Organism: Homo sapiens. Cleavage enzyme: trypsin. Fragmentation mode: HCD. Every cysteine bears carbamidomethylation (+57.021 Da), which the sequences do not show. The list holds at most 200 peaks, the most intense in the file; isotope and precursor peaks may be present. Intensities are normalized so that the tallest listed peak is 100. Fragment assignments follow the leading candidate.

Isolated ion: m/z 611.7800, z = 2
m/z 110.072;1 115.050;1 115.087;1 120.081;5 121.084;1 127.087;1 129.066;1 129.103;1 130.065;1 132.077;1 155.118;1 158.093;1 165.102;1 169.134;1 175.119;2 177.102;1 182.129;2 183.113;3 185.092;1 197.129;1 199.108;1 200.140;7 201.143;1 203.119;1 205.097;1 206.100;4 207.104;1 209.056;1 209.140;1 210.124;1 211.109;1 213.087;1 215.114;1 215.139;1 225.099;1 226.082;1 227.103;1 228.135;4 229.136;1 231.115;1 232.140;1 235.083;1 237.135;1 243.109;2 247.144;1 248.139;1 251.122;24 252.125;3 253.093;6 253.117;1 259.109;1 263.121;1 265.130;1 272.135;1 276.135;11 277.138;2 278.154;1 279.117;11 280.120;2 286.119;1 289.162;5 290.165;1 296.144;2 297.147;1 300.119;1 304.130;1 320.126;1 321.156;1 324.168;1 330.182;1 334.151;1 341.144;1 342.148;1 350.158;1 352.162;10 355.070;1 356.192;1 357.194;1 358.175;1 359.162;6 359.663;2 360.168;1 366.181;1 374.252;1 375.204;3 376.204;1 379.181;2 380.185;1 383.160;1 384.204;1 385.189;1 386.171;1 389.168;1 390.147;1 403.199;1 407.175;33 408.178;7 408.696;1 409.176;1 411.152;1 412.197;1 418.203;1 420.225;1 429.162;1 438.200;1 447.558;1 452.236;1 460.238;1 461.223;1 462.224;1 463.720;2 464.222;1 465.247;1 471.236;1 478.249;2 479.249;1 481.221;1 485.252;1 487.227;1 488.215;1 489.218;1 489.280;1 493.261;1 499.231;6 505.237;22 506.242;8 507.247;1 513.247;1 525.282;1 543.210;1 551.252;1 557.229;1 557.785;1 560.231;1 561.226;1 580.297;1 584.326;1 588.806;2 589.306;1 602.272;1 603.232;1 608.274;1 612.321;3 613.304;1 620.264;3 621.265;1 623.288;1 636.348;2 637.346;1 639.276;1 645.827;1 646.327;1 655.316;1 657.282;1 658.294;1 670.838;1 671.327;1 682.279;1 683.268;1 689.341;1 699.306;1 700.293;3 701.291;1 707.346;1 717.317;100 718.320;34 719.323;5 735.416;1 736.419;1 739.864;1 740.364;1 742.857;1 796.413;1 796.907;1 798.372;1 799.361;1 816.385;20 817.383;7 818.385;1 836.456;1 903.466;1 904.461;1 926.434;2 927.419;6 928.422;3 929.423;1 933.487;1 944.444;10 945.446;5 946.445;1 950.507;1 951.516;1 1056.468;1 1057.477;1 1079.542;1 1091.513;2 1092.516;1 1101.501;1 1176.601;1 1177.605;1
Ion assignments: 175.12 (y1) | 232.14 (y2) | 289.16 (y3) | 418.20 (y4) | 505.24 (y5) | 620.26 (y6) | 717.32 (y7) | 359.16 (y7(2+)) | 816.39 (y8) | 408.70 (y8(2+)) | 944.44 (y9) | 1091.51 (y10) | 279.12 (b2) | 407.18 (b3) | 158.09 (y1-NH3) | 215.11 (y2-NH3) | 272.14 (y3-NH3) | 487.23 (y5-H2O) | 488.22 (y5-NH3) | 603.23 (y6-NH3) | 699.31 (y7-H2O) | 700.29 (y7-NH3) | 350.16 (y7-H2O(2+)) | 798.37 (y8-H2O) | 799.36 (y8-NH3) | 926.43 (y9-H2O) | 927.42 (y9-NH3) | 463.72 (y9-H2O(2+)) | 389.17 (b3-H2O) | 390.15 (b3-NH3) | 251.12 (a2) | 379.18 (a3) | 115.05 (int. GG) | 169.13 (int. VP-CO) | 185.09 (int. PD-CO) | 197.13 (int. VP) | 200.14 (int. QV-CO) | 213.09 (int. PD) | 228.14 (int. QV) | 248.14 (int. FQ-CO) | 276.14 (int. FQ) | 300.12 (int. PDS) | 375.20 (int. FQV) | 429.16 (int. PDSE) | 120.08 (imm(F)) | 121.08 (imm(F) M+1) | 201.14 (int. QV-CO M+1) | 229.14 (int. QV M+1) | 252.13 (a2 M+1) | 277.14 (int. FQ M+1) | 280.12 (b2 M+1) | 290.17 (y3 M+1) | 359.66 (y7(2+) M+1) | 360.17 (y7(2+) M+2) | 376.20 (int. FQV M+1) | 380.19 (a3 M+1) | 408.18 (b3 M+1) | 464.22 (y9-H2O(2+) M+1) | 489.22 (y5-NH3 M+1) | 506.24 (y5 M+1) | 507.25 (y5 M+2) | 621.27 (y6 M+1) | 701.29 (y7-NH3 M+1) | 718.32 (y7 M+1) | 719.32 (y7 M+2) | 817.38 (y8 M+1) | 818.39 (y8 M+2) | 928.42 (y9-NH3 M+1) | 929.42 (y9-NH3 M+2) | 945.45 (y9 M+1) | 946.45 (y9 M+2) | 1092.52 (y10 M+1)
Best match: MFQVPDSEGGR 0.99
Monoisotopic mass: 1221.5448 Da; Matched intensity: 79%; Backbone bonds with an ion: 10 of 10; Protein: Jupiter microtubule associated homolog 2 (JPT2, Q9H910); Organism: Homo sapiens; Stretches of unproven order: none